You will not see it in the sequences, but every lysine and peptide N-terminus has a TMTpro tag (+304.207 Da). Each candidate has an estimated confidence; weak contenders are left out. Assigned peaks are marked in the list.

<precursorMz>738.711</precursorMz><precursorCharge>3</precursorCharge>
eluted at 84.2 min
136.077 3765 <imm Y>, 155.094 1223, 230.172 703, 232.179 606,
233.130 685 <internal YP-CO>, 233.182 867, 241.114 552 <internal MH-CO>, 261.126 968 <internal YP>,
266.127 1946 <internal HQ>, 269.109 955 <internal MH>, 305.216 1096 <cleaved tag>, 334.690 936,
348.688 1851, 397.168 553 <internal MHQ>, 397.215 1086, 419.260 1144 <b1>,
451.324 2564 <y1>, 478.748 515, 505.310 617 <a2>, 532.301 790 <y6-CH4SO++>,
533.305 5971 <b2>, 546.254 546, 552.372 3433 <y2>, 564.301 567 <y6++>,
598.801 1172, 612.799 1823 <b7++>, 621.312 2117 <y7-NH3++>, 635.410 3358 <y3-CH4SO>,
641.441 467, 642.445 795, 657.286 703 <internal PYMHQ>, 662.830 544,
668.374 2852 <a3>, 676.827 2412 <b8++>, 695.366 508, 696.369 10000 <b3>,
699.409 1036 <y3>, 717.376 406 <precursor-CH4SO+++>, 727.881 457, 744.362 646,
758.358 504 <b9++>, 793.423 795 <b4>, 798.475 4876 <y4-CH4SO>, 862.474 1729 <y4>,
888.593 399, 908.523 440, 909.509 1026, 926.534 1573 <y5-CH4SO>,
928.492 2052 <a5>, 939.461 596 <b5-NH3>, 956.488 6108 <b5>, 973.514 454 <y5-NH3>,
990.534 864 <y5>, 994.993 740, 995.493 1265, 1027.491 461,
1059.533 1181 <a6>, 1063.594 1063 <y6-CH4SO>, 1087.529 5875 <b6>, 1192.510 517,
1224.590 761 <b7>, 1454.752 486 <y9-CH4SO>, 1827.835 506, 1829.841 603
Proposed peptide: NNYPYMHQYM(+15.99)TK (0.99)
Molecular formula: C87[13C]14H150N20[15N]4O27S2
Calculated monoisotopic mass: 2213.0895 Da
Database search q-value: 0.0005
Taxon: Mus musculus
Observed mass: 2213.111 Da
Residues whose order the peaks leave open: none

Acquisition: The sample under study is from Mus musculus. The study examines how protein solubility changes in the mouse hippocampus during aging, profiling soluble and insoluble protein fractions. Samples from different ages and fractions were labelled with 18-plex TMT, pooled, and fractionated by basic pH reverse phase chromatography, so each run holds all conditions. Recorded for this sample: run type: fraction series; material: hippocampus; fraction: 6. Proteolysis: trypsin. For these measurements the instrument was Orbitrap Exploris 480 and fragmentation was done by HCD.